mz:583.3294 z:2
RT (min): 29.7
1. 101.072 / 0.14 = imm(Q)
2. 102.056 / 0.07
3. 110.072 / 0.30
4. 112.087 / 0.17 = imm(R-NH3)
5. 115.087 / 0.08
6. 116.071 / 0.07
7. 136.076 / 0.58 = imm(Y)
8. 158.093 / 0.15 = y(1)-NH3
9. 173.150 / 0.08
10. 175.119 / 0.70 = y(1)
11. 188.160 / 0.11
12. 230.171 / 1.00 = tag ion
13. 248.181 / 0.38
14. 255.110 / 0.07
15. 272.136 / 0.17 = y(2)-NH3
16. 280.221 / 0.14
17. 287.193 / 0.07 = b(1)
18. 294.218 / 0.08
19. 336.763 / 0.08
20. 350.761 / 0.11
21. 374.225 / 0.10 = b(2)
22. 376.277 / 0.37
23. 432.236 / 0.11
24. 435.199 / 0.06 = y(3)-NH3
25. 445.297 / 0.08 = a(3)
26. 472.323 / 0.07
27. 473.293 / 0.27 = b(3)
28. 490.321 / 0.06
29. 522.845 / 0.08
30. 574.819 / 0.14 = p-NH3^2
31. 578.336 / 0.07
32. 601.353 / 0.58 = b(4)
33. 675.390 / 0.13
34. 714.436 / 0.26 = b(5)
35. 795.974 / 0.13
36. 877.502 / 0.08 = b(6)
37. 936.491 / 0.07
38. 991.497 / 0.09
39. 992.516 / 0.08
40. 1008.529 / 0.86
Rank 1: [+229.1629]-GSVQIYNR
Match probability: 99%
Mods: a TMT 6/10/11-plex tag on the N-terminus
Molecular formula: C48[13C]4H85N14[15N]O15
Theoretical neutral mass: 1164.6454 Da
Error: -1.0 ppm
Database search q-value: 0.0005
Protein: Receptor expression-enhancing protein (REEP5, A0A669EET2)
Position in protein: 135-142
Organism: Oreochromis niloticus
Termini: one end was not made by the enzyme
Residues whose order the peaks leave open: none

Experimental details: The biological material was derived from Oreochromis niloticus niloticus. Recorded for this sample: fraction: 5. For digestion, trypsin was used. Run on Q Exactive, fragmented with HCD.